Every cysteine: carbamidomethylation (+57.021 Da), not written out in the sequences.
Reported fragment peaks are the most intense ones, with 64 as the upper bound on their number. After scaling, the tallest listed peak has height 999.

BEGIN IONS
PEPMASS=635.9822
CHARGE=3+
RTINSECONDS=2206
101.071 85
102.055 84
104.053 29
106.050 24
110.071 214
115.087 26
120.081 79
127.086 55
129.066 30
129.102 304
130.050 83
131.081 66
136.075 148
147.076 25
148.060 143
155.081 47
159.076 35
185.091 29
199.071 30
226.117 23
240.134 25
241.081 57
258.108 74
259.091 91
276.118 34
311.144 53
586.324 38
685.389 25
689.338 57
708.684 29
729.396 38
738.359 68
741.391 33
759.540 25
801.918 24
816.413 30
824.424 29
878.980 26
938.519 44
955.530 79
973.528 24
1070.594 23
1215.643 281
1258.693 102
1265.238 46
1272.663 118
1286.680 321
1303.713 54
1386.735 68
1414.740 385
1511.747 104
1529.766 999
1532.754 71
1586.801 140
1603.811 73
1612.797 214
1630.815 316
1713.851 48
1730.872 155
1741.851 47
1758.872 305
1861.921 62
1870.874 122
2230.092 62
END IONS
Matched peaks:
148.060: y1 +E
276.118: y2 +Q
824.424: y14^2
259.091: b2 +EE
955.530: b8
1215.643: b10 +PY
1286.680: b11 +A
1414.740: b12 +Q
1529.766: b13 +D
1630.815: b14 +T
1758.872: b15 +Q
130.050: y1-H2O
258.108: y2-H2O
241.081: b2-H2O
1511.747: b13-H2O
1612.797: b14-H2O
1741.851: b15-NH3
102.055: a1
1258.693: a11
1730.872: a15
101.071: Imm-Q
136.075: Imm-Y
Match: EELRRSLAPYAQDTQE
Chance of being right: 0.99
Formula: C80H128N24O30
Calculated mass: 1904.9228 Da
Precursor error: +1.0 ppm
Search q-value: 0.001
Neutral mass: 1904.925 Da
Order not fixed by the main ion series: L3-A8, P9-Y10

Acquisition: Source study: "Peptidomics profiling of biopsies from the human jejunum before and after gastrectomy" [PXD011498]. Organism(s): Homo sapiens. Sample details: material: jejunum biopsy tissue; extract: peptides, guanidine HCl homogenate, acetonitrile precipitation, HLB solid phase extraction, reduced and alkylated. The peptides went into the measurement without being digested by a protease. Run on Q Exactive.